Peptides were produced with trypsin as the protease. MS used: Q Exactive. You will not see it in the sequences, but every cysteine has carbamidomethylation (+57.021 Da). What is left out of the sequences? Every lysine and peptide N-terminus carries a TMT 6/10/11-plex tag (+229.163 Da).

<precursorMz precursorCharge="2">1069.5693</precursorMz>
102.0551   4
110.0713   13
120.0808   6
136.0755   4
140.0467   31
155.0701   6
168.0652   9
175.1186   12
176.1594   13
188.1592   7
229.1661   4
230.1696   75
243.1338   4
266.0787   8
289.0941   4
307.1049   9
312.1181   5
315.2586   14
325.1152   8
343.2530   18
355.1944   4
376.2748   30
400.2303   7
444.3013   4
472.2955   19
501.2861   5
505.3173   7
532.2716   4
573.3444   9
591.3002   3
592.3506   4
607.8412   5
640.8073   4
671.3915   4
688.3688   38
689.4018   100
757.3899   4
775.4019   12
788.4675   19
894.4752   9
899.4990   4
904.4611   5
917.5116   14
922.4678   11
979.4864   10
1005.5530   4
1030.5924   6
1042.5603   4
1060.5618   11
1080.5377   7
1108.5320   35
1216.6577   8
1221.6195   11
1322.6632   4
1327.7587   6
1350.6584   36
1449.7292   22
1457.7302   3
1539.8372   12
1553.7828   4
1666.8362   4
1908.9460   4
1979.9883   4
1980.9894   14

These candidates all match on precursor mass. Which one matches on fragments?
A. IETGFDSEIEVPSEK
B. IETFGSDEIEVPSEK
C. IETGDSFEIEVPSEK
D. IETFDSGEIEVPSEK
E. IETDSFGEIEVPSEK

Option E.

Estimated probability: 0.99
Matched peaks: y4+ at 689.4018, intact tag at 230.1696, b4+ at 688.3688, b10+ at 1350.6584, b8+ at 1108.5320, y1+ at 376.2748, b11+ at 1449.7292, b2+ at 472.2955, y5+ at 788.4675, b1+ at 343.2530, y6+ at 917.5116, a1+ at 315.2586, b5+ at 775.4019, b9+ at 1221.6195, b6+ at 922.4678, parent-H2O++ at 1060.5618, b7+ at 979.4864, b3+ at 573.3444, a6+ at 894.4752, y9+ at 1216.6577, y2+ at 505.3173, a8+ at 1080.5377, y7+ at 1030.5924, imm. F at 120.0808, b6-H2O+ at 904.4611, y4-H2O+ at 671.3915, y6-H2O+ at 899.4990, a10+ at 1322.6632, b5-H2O+ at 757.3899, a2+ at 444.3013, y3+ at 592.3506, y13+ at 1666.8362, imm. E at 102.0551, EI internal at 243.1338